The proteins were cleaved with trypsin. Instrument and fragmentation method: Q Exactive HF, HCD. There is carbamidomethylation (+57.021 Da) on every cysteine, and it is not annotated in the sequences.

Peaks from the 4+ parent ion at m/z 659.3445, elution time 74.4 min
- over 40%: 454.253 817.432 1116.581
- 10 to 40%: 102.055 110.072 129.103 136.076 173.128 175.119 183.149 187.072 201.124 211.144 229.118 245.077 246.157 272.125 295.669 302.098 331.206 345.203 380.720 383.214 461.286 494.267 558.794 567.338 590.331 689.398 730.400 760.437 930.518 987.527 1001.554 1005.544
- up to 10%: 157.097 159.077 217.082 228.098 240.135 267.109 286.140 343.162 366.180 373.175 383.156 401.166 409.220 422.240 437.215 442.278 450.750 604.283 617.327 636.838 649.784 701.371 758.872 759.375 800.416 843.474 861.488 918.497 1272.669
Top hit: PLLHEVATGSLDEGVDALSYLAHAR (prob. 0.99)
Modified residues: none | Error: +1.5 ppm | Share of listed intensity explained: 92% | Bonds covered: 21 of 24 | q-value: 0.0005 | Observed mass: 2633.349 Da | Order not fixed by the main ion series: P1-L2, L3-H4, G14-V15
Ions assigned:
y7 817.432
y4 454.253
y10 1116.581
y6 730.400
y8 930.518
y5 567.338
int(DEG) 302.098
b5 590.331
y3 383.214
b7 760.437
b6 689.398
y9 1001.554
int(DE) 245.077
y1 175.119
b10-H2O 987.527
b10-H2O 2+ 494.267
b5 2+ 295.669
immonium Y 136.076
b10 1005.544
y2 246.157
b4 461.286
int(EG) 187.072
b6 2+ 345.203
int(SL-CO) 173.128
a2 183.149
int(GVD) 272.125
int(SL) 201.124
int(GV-CO) 129.103
immonium H 110.072
int(EV) 229.118
immonium E 102.055
b7 2+ 380.720
b2 211.144
y10 2+ 558.794
int(DE-CO) 217.082
y12 2+ 636.838
b9 918.497
y14 2+ isotope 759.375
int(GSLD) 373.175
y14 2+ 758.872
int(GVDA) 343.162
y7 2+ 409.220
b8-H2O 2+ 422.240
b8 861.488
int(HEV) 366.180
int(DEGV) 401.166
int(TG) 159.077
int(GV) 157.097
b8-H2O 843.474
int(HE) 267.109
y12 1272.669
int(HEVA) 437.215
int(EGV) 286.140
b9-H2O 2+ 450.750
b12 2+ 617.327